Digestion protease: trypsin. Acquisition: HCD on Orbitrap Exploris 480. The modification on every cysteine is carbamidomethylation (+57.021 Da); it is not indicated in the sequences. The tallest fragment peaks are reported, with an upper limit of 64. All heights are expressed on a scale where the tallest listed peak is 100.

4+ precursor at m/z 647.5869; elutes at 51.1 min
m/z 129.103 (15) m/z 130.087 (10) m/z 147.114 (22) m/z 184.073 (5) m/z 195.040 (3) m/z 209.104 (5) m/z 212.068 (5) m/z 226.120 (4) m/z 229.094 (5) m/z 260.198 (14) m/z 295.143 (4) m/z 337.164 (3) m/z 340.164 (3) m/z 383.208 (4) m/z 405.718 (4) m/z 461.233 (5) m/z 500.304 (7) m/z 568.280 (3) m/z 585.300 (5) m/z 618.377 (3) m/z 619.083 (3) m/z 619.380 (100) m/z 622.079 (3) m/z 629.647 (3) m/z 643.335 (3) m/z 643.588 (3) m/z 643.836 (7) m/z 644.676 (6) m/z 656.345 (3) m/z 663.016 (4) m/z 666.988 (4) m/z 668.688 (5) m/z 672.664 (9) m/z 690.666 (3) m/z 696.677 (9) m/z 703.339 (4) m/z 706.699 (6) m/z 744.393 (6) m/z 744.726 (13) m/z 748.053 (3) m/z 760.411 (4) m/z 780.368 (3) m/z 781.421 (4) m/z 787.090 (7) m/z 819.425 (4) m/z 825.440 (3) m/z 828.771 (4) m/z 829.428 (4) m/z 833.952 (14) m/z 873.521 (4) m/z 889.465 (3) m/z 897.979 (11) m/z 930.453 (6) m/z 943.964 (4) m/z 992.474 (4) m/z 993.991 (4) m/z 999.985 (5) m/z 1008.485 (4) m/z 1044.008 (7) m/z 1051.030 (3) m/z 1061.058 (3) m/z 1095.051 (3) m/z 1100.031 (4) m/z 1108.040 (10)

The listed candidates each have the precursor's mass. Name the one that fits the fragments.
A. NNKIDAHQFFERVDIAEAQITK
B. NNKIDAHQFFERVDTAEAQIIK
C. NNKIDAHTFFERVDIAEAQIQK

B
A count of matched b and y ions gives 13 for A, 20 for B and 9 for C.

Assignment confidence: confident, 99%
Assignments:
| m/z | ion |
|---|---|
| 147.114 | y1 |
| 129.103 | y1-H2O |
| 260.198 | y2 |
| 833.952 | y14 2+ |
| 744.726 | y19 3+ iso1 |
| 897.979 | y15 2+ |
| 130.087 | y1-NH3 |
| 1108.040 | b19 2+ |
| 672.664 | b17 3+ |
| 1044.008 | b18 2+ |
| 787.090 | y20 3+ |
| 643.836 | precursor-NH3 4+ iso2 |
| 644.676 | y16 3+ |
| 744.393 | y19 3+ |
| 706.699 | y18 3+ |
| 999.985 | b17-NH3 2+ |
| 209.104 | internal AH |
| 229.094 | b2 |
| 212.068 | b2-NH3 |
| 585.300 | b5 |
| 461.233 | b8 2+ |
| 1008.485 | b17 2+ |
| 943.964 | b16 2+ |
| 873.521 | y8 |
| 760.411 | y13 2+ |
| 337.164 | internal AHQ |
| 340.164 | b3-NH3 |
| 825.440 | y14-NH3 2+ |
| 643.588 | precursor-NH3 4+ iso1 |
| 889.465 | y15-NH3 2+ |
| 568.280 | b5-NH3 |
| 656.345 | b6 |
| 619.083 | y21 4+ |
| 1051.030 | y18-NH3 2+ |
| 629.647 | b16 3+ |
| 643.335 | precursor-NH3 4+ |